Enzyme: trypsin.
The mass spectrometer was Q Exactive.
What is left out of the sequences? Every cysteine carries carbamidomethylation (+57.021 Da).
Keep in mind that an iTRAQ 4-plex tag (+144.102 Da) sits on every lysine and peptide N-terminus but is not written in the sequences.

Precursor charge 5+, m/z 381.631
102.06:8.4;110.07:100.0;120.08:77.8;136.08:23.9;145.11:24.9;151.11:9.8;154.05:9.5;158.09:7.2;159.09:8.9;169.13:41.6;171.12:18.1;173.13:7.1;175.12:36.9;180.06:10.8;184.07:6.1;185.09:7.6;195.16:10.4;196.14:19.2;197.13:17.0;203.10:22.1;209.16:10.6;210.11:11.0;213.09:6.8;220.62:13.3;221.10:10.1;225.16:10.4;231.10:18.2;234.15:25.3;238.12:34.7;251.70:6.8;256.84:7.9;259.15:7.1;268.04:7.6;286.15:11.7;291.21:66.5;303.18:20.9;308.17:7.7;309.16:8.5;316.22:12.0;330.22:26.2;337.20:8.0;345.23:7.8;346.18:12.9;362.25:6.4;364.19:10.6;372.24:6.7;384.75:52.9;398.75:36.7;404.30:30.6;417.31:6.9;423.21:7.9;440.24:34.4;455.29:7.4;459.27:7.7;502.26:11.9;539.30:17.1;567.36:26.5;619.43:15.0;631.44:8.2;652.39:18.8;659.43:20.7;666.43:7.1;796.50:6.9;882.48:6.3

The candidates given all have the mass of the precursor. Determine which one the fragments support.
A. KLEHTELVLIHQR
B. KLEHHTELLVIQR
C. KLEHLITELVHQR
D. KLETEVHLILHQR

Answer: C
b and y ions that find a matching peak: 10 for A, 8 for B, 14 for C and 8 for D.

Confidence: near certain, 99%
Explained peaks:
- imm. E, 102.06
- imm. H, 110.07
- whole tag, 145.11
- y1-NH3, 158.09
- y1, 175.12
- b1++, 209.16
- y3++, 220.62
- y2-NH3, 286.15
- y2, 303.18
- b3++, 330.22
- b4++, 398.75
- b1, 417.31
- y3-NH3, 423.21
- y3, 440.24
- b5++, 455.29
- y4, 539.30
- a3, 631.44
- y5, 652.39
- b3, 659.43
- b4, 796.50
- y7, 882.48